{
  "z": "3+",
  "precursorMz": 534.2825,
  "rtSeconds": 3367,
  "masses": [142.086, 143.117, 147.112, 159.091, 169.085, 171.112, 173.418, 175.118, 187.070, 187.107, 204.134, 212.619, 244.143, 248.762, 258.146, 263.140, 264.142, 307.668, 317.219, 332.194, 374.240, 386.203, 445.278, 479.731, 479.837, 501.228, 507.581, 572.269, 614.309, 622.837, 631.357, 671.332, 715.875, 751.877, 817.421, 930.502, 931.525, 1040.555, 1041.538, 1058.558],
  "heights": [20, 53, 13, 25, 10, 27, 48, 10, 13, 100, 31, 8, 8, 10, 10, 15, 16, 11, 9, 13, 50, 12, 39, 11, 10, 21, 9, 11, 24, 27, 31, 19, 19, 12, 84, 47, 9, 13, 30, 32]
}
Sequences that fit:
#1 VADAK(cm)QLGEWAGLGK (confidence 75%)
#2 anything else (confidence 25%)
Ions assigned: a2 at 143.117, y1 at 147.112, imm W at 159.091, b2 at 171.112, internal AD at 187.070, y2-17 at 187.107, y2 at 204.134, a3 at 258.146, b5-18^2 at 263.140, y6-17^2 at 307.668, y3 at 317.219, y4 at 374.240, internal AK(cm)Q at 386.203, y5 at 445.278, internal DAK(cm)Q at 501.228, b11^2 at 614.309, y11^2 at 622.837, y6 at 631.357, b6 at 671.332, y13^2 at 715.875, y8 at 817.421, y9 at 930.502, y10-18 at 1040.555, y10-17 at 1041.538, y10 at 1058.558

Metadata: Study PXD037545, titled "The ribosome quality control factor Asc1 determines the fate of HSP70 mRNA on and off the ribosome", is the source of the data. The sample derives from Saccharomyces cerevisiae. Asc1-3xFLAG yeast in YPD at 25°C, heat shocked 1 h at 42°C; glass-bead lysis; anti-FLAG M2 bead IP; in-gel trypsin digest; C18 nanoLC with 2-35% acetonitrile gradient; Orbitrap Fusion MS/MS. Sample conditions: strain: BY4741; material: cell lysate; genotype: Asc1-3xFLAG tagged; treatment: heat shock 42°C; time: 1 h; medium: YPD; extract: anti-FLAG immunoprecipitation. The protein sample was treated with trypsin for digestion. Tandem mass spectra were obtained on Orbitrap Fusion.